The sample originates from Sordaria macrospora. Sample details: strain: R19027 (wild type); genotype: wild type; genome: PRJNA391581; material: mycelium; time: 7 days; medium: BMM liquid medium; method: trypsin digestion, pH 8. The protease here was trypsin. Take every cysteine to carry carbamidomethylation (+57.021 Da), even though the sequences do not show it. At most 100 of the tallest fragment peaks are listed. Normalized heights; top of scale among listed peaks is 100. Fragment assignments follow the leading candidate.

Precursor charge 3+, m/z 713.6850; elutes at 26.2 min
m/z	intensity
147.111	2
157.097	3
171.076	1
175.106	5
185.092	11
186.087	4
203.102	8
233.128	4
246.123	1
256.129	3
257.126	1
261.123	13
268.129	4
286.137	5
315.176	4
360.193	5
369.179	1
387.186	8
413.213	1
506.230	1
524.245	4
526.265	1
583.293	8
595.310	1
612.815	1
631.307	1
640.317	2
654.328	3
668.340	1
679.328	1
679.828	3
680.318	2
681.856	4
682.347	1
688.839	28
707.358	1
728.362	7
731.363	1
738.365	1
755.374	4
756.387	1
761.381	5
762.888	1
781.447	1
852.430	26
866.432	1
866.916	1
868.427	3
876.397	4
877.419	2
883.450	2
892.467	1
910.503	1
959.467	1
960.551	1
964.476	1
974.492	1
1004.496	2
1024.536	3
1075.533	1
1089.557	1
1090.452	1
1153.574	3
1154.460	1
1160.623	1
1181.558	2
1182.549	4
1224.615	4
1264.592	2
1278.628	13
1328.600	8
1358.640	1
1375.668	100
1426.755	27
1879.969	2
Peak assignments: 583.293 -> y5 | 654.328 -> y6 | 755.374 -> y7 | 852.430 -> y8 | 1181.558 -> y12 | 1278.628 -> y13 | 1375.668 -> y14 | 203.102 -> b2 | 1358.640 -> y14-NH3 | 679.328 -> y14-H2O 2+ | 679.828 -> y14-NH3 2+ | 185.092 -> b2-H2O | 286.137 -> b3-H2O | 387.186 -> b4-H2O | 175.106 -> a2 | 233.128 -> internal-PY-CO | 256.129 -> internal-APS | 261.123 -> internal-PY | 360.193 -> internal-PYV | 524.245 -> internal-PPGGSQ
ID: TTTTPYVPPGGSQPTAPSHSR
Certainty: very likely, 90%
Molecular formula: C92H143N27O32 | Precursor error: -2.8 ppm | Organism: Sordaria macrospora